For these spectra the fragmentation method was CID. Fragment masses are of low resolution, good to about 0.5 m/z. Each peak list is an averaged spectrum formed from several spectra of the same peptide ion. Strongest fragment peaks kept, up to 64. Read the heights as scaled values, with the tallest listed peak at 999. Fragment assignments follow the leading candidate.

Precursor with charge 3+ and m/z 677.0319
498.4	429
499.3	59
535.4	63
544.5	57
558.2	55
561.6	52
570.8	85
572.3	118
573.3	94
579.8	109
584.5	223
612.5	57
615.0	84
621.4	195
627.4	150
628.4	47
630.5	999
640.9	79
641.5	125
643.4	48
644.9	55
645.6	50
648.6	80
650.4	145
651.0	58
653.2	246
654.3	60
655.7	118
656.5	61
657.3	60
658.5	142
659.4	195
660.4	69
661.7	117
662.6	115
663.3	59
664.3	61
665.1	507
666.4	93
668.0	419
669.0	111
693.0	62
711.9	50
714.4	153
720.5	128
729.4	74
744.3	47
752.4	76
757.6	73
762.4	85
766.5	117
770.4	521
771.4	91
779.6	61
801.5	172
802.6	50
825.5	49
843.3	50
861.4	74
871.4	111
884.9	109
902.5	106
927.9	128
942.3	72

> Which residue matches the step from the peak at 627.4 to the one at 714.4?
Gap of 87.0 observed, consistent with residue mass 87.0 for serine (S).

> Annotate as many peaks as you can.
498.4 y4
627.4 y5 +E
714.4 y6 +S
801.5 y7 +S
902.5 y8 +T
579.8 y11²⁺ +AGQ
630.5 y12²⁺ +T
729.4 y14²⁺ +VV
572.3 b5
770.4 b7 +VV
615.0 b12²⁺
658.5 b13²⁺ +S
766.5 b15²⁺ +SE
927.9 b18²⁺ +PIL
752.4 b7-H2O
871.4 b8 or b17²⁺
499.3 y4+i
628.4 y5+i
771.4 b7+i
802.6 y7+i

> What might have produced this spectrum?
IEDTLVVTAGQTSSEPILR, near certain

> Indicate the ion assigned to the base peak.
Peak m/z 630.5 -> y12²⁺: the last 12 residues (TAGQTSSEPILR), charge 2+.